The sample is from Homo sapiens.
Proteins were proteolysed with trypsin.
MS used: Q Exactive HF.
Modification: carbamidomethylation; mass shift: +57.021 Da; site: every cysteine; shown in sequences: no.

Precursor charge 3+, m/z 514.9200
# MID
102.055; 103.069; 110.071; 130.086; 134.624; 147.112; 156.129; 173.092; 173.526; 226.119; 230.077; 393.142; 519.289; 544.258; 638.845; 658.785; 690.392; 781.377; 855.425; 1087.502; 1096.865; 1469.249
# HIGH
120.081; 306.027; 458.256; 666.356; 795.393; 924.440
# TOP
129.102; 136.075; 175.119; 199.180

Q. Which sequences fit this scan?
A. IINDYEEFSKER
Chance of being right: 99%
Could also be: nothing close

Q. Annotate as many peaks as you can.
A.
immonium E	102.055
immonium F	120.081
immonium Y	136.075
y1	175.119
a2	199.180
ND internal	230.077
NDY internal	393.142
y4	519.289
y8 2+	544.258
y10 2+	658.785
y5	666.356
y6	795.393
y7	924.440
y8	1087.502

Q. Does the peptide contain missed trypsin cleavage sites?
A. No cut occurred after K10, so the count is 1.

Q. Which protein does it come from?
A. Caspase-8 (CASP8, Q14790), residues 174 to 185.

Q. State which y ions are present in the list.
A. y1, y4, y5, y6, y7, y8 and y10.